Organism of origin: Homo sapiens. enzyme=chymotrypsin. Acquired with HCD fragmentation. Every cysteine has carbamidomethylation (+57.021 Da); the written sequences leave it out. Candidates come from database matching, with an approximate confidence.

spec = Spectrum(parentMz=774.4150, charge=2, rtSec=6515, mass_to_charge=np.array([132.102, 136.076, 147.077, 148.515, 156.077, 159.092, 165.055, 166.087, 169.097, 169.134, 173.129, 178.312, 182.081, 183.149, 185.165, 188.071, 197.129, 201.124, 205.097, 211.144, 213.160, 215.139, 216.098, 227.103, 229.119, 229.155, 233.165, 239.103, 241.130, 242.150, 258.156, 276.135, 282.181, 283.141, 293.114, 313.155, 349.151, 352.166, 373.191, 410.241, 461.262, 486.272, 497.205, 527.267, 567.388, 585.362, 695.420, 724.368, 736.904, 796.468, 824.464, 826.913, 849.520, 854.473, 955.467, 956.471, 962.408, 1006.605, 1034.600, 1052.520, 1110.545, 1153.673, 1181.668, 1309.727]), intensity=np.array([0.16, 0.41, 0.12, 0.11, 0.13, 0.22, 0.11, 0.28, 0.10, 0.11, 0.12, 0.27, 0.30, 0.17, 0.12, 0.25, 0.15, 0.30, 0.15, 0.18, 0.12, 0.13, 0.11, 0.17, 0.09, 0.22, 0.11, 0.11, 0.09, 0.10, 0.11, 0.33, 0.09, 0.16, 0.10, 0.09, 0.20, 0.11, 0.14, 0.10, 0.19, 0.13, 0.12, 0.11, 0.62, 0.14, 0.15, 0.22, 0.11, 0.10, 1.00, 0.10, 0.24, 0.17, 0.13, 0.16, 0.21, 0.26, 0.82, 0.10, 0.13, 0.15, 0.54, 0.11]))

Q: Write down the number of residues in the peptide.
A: 13 amino acid residues.

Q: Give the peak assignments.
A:
| m/z | ion |
|---|---|
| 824.464 | b7 |
| 1034.600 | b9 |
| 1181.668 | b10 |
| 136.076 | immonium Y |
| 182.081 | y1 |
| 1006.605 | a9 |
| 724.368 | y6 |
| 349.151 | y3-H2O |
| 461.262 | b8++ |
| 695.420 | b6 |
| 1153.673 | a10 |
| 486.272 | PIFQ internal |
| 497.205 | y4-NH3 |
| 258.156 | b2 |
| 239.103 | y2 |
| 1309.727 | b11 |
| 796.468 | a7 |
| 241.130 | b2-NH3 |

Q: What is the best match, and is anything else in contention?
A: TRPINLEPIFQGY
Match confidence: 99%

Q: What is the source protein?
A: Keratin, type II cytoskeletal 2 epidermal (KRT2, P35908), residues 220 to 232.